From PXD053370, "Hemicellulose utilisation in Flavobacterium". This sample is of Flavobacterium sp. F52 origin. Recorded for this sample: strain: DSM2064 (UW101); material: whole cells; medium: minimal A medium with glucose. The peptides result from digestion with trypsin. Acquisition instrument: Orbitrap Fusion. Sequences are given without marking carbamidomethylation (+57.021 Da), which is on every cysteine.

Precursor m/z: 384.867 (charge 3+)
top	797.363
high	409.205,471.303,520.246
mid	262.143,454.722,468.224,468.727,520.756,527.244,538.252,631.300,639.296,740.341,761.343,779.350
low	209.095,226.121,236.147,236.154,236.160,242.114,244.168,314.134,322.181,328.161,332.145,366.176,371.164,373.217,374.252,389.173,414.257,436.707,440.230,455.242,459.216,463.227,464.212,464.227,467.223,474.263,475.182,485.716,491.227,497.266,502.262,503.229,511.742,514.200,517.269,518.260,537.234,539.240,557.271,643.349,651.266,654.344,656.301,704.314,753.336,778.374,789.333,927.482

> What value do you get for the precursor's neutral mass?
Computed: 1151.579 Da. Method: (m/z − 1.00728) × 3.

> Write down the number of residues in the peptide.
Peptide length = 10 residues.

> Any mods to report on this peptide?
No modifications to list.

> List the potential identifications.
INKGTTEFDK
P(correct): 0.99

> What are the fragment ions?
| m/z | ion |
|---|---|
| 797.363 | y7 |
| 409.205 | y3 |
| 520.246 | y9++ |
| 639.296 | y5 |
| 740.341 | y6 |
| 538.252 | y4 |
| 262.143 | y2 |
| 779.350 | y7-H2O |
| 454.722 | y8-NH3++ |
| 511.742 | y9-NH3++ |
| 463.227 | y8++ |
| 332.145 | int(TTE) |
| 314.134 | int(TTE-H2O) |
| 497.266 | b5-NH3 |

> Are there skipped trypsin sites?
1, C-terminal to K3.

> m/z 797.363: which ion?
That's y7 at m/z 797.363, in other words the last 7 residues (GTTEFDK), charge 1+.